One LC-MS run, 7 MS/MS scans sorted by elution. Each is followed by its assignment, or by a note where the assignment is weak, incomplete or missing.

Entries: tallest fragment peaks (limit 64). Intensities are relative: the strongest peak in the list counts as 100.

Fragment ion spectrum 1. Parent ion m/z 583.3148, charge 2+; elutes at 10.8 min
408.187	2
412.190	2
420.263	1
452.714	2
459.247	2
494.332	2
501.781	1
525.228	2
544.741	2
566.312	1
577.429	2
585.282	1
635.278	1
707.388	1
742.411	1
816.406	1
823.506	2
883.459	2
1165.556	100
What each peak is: nothing assigned
Rank 1: no reliable match

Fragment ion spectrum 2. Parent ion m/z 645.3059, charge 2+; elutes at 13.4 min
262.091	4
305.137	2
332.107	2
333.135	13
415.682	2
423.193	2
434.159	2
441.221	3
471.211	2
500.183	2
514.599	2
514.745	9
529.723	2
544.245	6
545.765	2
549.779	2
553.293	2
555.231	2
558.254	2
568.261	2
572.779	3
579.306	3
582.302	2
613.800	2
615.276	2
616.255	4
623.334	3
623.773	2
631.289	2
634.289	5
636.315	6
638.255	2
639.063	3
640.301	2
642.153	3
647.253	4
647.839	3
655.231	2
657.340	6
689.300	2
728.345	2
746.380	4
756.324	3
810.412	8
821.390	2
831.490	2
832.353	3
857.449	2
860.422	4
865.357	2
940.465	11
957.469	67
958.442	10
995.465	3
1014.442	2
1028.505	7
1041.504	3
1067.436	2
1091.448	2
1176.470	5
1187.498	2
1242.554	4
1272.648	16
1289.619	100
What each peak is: 746.380: y6; 860.422: y7 +N; 957.469: y8 +P; 1028.505: y9 +A; 514.745: y9++; 544.245: b6; 657.340: b7 +I; 615.276: y5-H2O; 616.255: y5-NH3; 728.345: y6-H2O; 640.301: b7-NH3; 636.315: p-H2O++; 1289.619: p
Rank 1: GGFAPNIQDNKE (90%)
Chemical formula: C55H84N16O20 | Protein match: Enolase (enol-1, Q27527) | Protein positions: 211-222 | Order not fixed by the main ion series: G1-F3, Q8-E12

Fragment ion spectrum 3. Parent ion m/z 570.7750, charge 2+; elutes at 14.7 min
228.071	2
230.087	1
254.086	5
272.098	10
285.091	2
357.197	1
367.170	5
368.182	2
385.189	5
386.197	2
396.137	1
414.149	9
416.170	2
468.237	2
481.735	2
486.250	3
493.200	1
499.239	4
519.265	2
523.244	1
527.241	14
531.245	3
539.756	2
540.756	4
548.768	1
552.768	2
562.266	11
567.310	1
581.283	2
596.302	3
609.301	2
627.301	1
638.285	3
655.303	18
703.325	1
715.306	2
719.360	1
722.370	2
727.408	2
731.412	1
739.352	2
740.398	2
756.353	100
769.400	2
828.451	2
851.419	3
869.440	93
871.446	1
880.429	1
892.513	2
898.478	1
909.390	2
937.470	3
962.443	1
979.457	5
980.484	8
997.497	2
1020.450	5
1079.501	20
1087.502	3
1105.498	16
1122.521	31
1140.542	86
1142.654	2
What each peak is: nothing assigned
Rank 1: not identified

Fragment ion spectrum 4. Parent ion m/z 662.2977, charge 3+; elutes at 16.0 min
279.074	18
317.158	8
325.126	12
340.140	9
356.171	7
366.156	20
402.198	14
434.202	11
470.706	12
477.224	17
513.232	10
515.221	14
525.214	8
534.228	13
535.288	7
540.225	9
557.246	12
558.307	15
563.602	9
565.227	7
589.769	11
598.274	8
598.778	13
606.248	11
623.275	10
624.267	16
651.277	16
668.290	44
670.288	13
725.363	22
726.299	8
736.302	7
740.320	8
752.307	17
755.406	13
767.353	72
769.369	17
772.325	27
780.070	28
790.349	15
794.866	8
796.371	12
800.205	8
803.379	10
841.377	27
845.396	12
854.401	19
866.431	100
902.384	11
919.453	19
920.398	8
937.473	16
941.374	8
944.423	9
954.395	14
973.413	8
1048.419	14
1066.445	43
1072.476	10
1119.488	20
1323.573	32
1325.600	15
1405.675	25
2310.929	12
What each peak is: 565.227: y5; 790.349: y7 +QP; 1048.419: y9 +EE; 540.225: b5; 668.290: b6 +Q; 767.353: b7 +V; 866.431: b8 +V; 937.473: b9 +A; 772.325: y7-H2O; 919.453: b9-H2O
Rank 1: PPTEDQVVAEEQPNATME (90%)
Chemical formula: C82H129N21O34S | Protein match: Isoform b of Protein unc-87 (unc-87, P37806-2) | Protein positions: 2-19 | Order not fixed by the main ion series: P1-D5, Q12-P13, N14-E18

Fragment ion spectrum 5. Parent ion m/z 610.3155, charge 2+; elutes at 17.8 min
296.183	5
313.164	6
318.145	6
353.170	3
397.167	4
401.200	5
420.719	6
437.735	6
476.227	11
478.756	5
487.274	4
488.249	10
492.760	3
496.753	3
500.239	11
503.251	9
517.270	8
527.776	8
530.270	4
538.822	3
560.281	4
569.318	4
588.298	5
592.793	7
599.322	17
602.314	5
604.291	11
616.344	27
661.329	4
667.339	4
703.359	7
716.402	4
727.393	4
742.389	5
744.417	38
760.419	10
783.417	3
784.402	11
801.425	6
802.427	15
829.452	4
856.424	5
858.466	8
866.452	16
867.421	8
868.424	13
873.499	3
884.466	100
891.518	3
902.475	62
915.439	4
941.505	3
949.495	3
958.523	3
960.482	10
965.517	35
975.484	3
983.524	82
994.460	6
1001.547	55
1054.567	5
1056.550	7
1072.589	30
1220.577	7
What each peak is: 476.227: y5; 604.291: y6 +Q; 703.359: y7 +V; 517.270: b5; 616.344: b6 +V; 744.417: b7 +Q; 801.425: b8 +G; 902.475: b9 +T; 1001.547: b10 +V; 1072.589: b11 +A; 401.200: y4-H2O; 960.482: y10-H2O; 599.322: b6-NH3; 783.417: b8-H2O; 784.402: b8-NH3; 884.466: b9-H2O; 983.524: b10-H2O; 1054.567: b11-H2O
Rank 1: QIAGFVQGTVAE (95%)
Chemical formula: C54H86N14O18 | Protein match: protein-synthesizing GTPase (eif-2gamma, Q95XR0) | Protein positions: 205-216 | Order not fixed by the main ion series: Q1-F5

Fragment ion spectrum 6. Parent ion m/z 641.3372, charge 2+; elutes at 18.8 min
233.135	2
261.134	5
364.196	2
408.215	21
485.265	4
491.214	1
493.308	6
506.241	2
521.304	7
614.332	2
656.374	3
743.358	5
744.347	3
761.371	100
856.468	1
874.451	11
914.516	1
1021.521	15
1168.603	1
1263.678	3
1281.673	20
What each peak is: 506.241: y4; 761.371: y7 +PGT; 874.451: y8 +I; 1021.521: y9 +F; 1168.603: y10 +F; 521.304: b4; 743.358: y7-H2O; 744.347: y7-NH3; 1281.673: p
Rank 1: IFFIPGTTKEE (98%)
Chemical formula: C61H92N12O18 | Protein match: DRBM domain-containing protein (rde-4, G5EBF5) | Protein positions: 112-122 | Order not fixed by the main ion series: P5-T7, T8-E11

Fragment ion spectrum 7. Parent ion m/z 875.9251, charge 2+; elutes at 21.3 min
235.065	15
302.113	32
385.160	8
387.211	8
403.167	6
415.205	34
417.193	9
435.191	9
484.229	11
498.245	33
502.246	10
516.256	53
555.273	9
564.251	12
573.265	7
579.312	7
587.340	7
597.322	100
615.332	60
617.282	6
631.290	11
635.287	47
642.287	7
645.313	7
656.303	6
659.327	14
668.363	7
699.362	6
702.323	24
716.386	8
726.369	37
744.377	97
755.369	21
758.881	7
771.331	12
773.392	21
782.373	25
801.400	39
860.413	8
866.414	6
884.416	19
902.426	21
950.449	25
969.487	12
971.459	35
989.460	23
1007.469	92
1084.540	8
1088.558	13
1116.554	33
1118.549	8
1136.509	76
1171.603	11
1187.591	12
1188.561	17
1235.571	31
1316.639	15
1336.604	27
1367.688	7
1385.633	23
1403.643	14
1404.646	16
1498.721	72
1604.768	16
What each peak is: nothing assigned
Rank 1: no reliable match

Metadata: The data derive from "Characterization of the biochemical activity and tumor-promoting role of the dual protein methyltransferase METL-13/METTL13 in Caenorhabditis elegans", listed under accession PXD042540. Sample source (organism): Caenorhabditis elegans. The study tests whether the C. elegans METTL13 ortholog METL-13 methylates elongation factor EEF-1A at the N-terminal G2 and at K55, as the human enzyme does. EEF-1A was enriched from wild-type and metl-13(tm6870) mutant worm extracts, and its methylation was measured by LC-MS/MS. Proteins were cut into peptides with Glu-C.